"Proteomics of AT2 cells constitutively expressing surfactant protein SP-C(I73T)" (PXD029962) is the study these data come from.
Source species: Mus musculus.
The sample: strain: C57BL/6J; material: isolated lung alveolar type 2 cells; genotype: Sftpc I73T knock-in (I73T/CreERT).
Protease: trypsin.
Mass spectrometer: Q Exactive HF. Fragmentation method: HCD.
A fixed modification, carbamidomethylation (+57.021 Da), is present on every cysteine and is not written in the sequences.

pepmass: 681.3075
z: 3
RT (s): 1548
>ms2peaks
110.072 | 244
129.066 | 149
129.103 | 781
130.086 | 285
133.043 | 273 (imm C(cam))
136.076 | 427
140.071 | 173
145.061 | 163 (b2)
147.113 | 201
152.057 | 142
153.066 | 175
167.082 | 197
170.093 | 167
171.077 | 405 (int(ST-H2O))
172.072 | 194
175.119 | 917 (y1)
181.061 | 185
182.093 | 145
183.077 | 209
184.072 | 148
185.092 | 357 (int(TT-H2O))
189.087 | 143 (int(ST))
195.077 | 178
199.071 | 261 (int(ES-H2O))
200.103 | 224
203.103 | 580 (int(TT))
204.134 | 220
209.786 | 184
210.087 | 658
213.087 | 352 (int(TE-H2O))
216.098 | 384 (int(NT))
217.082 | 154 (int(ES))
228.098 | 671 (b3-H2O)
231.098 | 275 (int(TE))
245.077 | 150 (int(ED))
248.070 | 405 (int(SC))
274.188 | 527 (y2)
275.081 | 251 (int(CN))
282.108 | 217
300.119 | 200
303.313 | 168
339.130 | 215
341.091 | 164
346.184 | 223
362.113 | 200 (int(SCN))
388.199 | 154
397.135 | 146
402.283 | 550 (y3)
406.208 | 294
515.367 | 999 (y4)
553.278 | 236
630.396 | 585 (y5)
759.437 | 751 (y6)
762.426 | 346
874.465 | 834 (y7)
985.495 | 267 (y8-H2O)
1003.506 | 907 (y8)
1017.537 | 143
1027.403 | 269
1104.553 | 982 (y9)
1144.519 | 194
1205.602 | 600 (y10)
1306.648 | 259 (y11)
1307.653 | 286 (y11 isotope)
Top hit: GSTESCNTTTEDEDLKVR
Confidence: very strong
PTMs: only the fixed ones; Chemical formula: C79H132N24O37S; Error: +4.9 ppm; Explained intensity: 62%; Cleavages seen: 12 of 17; Source protein: Calcium/calmodulin-dependent protein kinase type II subunit gamma (Camk2g, Q923T9); Location: 380-397; Species: Mus musculus; Observed mass: 2040.901 Da; Order taken from the database: G1-S2, T3-N7